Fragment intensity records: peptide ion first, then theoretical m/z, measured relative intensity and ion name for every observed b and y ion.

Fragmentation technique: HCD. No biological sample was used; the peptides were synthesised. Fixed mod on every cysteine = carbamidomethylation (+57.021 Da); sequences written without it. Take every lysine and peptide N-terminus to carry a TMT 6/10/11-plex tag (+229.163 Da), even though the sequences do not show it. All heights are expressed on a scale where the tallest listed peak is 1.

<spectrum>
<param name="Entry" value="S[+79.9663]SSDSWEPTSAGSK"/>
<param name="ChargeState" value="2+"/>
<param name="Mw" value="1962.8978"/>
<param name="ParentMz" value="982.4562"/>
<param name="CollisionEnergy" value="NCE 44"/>
<peaks>
  <peak mz="376.276" intensity="0.900" label="y(1)"/>
  <peak mz="397.169" intensity="0.310" label="b(1)"/>
  <peak mz="463.308" intensity="0.550" label="y(2)"/>
  <peak mz="520.329" intensity="1.000" label="y(3)"/>
  <peak mz="591.366" intensity="0.530" label="y(4)"/>
  <peak mz="678.398" intensity="0.480" label="y(5)"/>
  <peak mz="686.260" intensity="0.130" label="b(4)"/>
  <peak mz="779.446" intensity="0.190" label="y(6)"/>
  <peak mz="876.499" intensity="0.870" label="y(7)"/>
  <peak mz="1005.541" intensity="0.080" label="y(8)"/>
</peaks>
</spectrum>

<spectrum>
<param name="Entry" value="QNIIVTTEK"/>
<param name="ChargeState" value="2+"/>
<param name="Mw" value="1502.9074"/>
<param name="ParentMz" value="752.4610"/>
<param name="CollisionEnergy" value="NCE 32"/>
<peaks>
  <peak mz="358.229" intensity="0.730" label="b(1)"/>
  <peak mz="376.276" intensity="0.610" label="y(1)"/>
  <peak mz="472.272" intensity="0.740" label="b(2)"/>
  <peak mz="505.318" intensity="0.280" label="y(2)"/>
  <peak mz="585.356" intensity="1.000" label="b(3)"/>
  <peak mz="606.366" intensity="0.360" label="y(3)"/>
  <peak mz="698.440" intensity="0.950" label="b(4)"/>
  <peak mz="707.414" intensity="0.880" label="y(4)"/>
  <peak mz="797.508" intensity="0.660" label="b(5)"/>
  <peak mz="806.482" intensity="0.880" label="y(5)"/>
  <peak mz="898.556" intensity="0.250" label="b(6)"/>
  <peak mz="919.566" intensity="0.910" label="y(6)"/>
  <peak mz="999.604" intensity="0.080" label="b(7)"/>
  <peak mz="1032.650" intensity="0.250" label="y(7)"/>
  <peak mz="1128.646" intensity="0.230" label="b(8)"/>
  <peak mz="1146.693" intensity="0.600" label="y(8)"/>
</peaks>
</spectrum>

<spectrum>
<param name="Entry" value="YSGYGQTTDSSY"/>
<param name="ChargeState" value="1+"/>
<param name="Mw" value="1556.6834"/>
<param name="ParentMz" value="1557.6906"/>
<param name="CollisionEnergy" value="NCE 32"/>
<peaks>
  <peak mz="393.234" intensity="0.340" label="b(1)"/>
  <peak mz="480.266" intensity="0.300" label="b(2)"/>
  <peak mz="537.287" intensity="0.340" label="b(3)"/>
  <peak mz="572.220" intensity="0.020" label="y(5)"/>
  <peak mz="673.268" intensity="0.020" label="y(6)"/>
  <peak mz="700.350" intensity="0.500" label="b(4)"/>
  <peak mz="757.372" intensity="0.370" label="b(5)"/>
  <peak mz="885.430" intensity="0.700" label="b(6)"/>
  <peak mz="986.478" intensity="0.330" label="b(7)"/>
  <peak mz="1078.432" intensity="0.010" label="y(10)"/>
  <peak mz="1087.526" intensity="0.150" label="b(8)"/>
  <peak mz="1165.464" intensity="0.020" label="y(11)"/>
  <peak mz="1202.553" intensity="1.000" label="b(9)"/>
  <peak mz="1289.585" intensity="0.190" label="b(10)"/>
  <peak mz="1376.617" intensity="0.160" label="b(11)"/>
</peaks>
</spectrum>

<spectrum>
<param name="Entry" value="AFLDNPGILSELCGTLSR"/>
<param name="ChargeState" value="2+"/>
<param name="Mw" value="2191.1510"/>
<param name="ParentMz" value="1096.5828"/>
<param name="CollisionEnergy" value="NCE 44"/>
<peaks>
  <peak mz="175.119" intensity="0.290" label="y(1)"/>
  <peak mz="262.151" intensity="0.080" label="y(2)"/>
  <peak mz="301.207" intensity="1.000" label="b(1)"/>
  <peak mz="375.235" intensity="0.060" label="y(3)"/>
  <peak mz="448.276" intensity="0.650" label="b(2)"/>
  <peak mz="476.283" intensity="0.050" label="y(4)"/>
  <peak mz="561.360" intensity="0.180" label="b(3)"/>
  <peak mz="676.387" intensity="0.740" label="b(4)"/>
  <peak mz="693.335" intensity="0.080" label="y(6)"/>
  <peak mz="790.430" intensity="0.340" label="b(5)"/>
  <peak mz="806.419" intensity="0.180" label="y(7)"/>
  <peak mz="887.482" intensity="0.030" label="b(6)"/>
  <peak mz="935.461" intensity="0.030" label="y(8)"/>
  <peak mz="944.504" intensity="0.240" label="b(7)"/>
  <peak mz="1022.494" intensity="0.120" label="y(9)"/>
  <peak mz="1057.588" intensity="0.070" label="b(8)"/>
  <peak mz="1135.578" intensity="0.080" label="y(10)"/>
  <peak mz="1248.662" intensity="0.030" label="y(11)"/>
  <peak mz="1305.683" intensity="0.070" label="y(12)"/>
  <peak mz="1402.736" intensity="0.210" label="y(13)"/>
  <peak mz="1516.779" intensity="0.170" label="y(14)"/>
  <peak mz="1631.806" intensity="0.030" label="y(15)"/>
</peaks>
</spectrum>